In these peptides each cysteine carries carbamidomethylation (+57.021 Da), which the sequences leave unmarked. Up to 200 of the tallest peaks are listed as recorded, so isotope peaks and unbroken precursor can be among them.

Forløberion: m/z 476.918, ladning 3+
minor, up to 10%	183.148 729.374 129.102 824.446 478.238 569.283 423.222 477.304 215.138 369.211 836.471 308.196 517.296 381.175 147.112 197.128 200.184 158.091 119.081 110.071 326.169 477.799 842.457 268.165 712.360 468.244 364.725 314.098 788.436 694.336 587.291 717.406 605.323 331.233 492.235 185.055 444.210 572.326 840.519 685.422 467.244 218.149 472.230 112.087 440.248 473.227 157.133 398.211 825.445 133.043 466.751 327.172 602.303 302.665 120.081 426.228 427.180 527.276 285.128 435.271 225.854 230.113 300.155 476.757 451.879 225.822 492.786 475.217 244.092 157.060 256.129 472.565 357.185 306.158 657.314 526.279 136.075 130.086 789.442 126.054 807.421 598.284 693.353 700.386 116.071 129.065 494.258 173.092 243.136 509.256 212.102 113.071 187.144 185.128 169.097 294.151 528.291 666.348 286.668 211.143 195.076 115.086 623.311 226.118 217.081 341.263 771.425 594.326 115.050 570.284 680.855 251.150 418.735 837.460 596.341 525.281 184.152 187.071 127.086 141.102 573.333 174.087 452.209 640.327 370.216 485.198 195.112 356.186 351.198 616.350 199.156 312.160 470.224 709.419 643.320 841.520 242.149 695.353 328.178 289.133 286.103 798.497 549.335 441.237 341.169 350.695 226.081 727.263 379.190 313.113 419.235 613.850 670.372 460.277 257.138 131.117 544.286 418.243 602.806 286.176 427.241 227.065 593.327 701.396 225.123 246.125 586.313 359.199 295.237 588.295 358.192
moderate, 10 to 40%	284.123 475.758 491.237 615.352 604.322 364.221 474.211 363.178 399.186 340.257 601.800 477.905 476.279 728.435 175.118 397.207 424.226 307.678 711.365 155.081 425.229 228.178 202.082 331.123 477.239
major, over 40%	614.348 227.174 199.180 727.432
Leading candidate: no confident match
Measured neutral mass: 1427.732 Da

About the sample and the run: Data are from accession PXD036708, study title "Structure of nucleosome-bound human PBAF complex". Source organism: Homo sapiens. Recorded for this sample: strain: Expi293F; material: purified recombinant PBAF complex bound to acetylated nucleosome; treatment: DSS cross-linking with ADP-BeF3. The protease used was trypsin. Spectra were acquired by HCD fragmentation; the instrument was Q Exactive.